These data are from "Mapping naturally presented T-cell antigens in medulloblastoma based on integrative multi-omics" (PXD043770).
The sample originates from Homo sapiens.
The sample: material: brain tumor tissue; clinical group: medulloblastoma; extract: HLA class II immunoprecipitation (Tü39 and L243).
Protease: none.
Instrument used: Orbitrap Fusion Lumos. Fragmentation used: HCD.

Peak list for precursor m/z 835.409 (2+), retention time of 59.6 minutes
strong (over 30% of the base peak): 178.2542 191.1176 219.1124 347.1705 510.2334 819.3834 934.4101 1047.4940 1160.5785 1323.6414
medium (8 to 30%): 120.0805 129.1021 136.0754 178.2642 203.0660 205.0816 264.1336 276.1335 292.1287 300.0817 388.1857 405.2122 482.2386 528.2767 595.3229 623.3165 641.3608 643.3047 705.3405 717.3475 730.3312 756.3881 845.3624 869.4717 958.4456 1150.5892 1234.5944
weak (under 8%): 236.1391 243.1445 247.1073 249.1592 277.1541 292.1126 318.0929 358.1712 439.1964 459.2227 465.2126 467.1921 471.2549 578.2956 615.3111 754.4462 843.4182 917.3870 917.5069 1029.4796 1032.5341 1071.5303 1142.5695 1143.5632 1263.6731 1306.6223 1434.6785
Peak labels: y(2) = 205.0816, y(3) = 292.1126, y(7) = 705.3405, y(8) = 819.3834, y(9) = 934.4101, y(10) = 1047.4940, y(11) = 1160.5785, y(12) = 1323.6414, b(2) = 219.1124, b(3) = 347.1705, b(4) = 510.2334, b(5) = 623.3165, b(10) = 1150.5892, b(11) = 1263.6731, y(9)-17 = 917.3870, y(10)-18 = 1029.4796, y(11)-18 = 1142.5695, y(12)-17 = 1306.6223, y(13)-17 = 1434.6785, y(13)-18^2 = 717.3475, a(2) = 191.1176, a(4) = 482.2386, a(5) = 595.3229, int(DS) = 203.0660, int(NK) = 243.1445, int(YI-28) = 249.1592, int(QY-28) = 264.1336, int(FQ) = 276.1335, int(YI) = 277.1541, int(QY) = 292.1287, int(DSD-18) = 300.0817, int(DSD) = 318.0929, int(DNK) = 358.1712, int(QYI) = 405.2122, int(FQY) = 439.1964, int(IDNK) = 471.2549, imm. F = 120.0805, imm. Y = 136.0754, y(11)-18 isotope = 1143.5632
Candidate peptides:
  AFQYIIDNKGIDSDA: 0.99
Molecular formula: C74H112N18O26
Share of listed intensity explained: 76%
Cleavages seen: 11 of 14
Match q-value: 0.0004
Observed mass: 1668.803 Da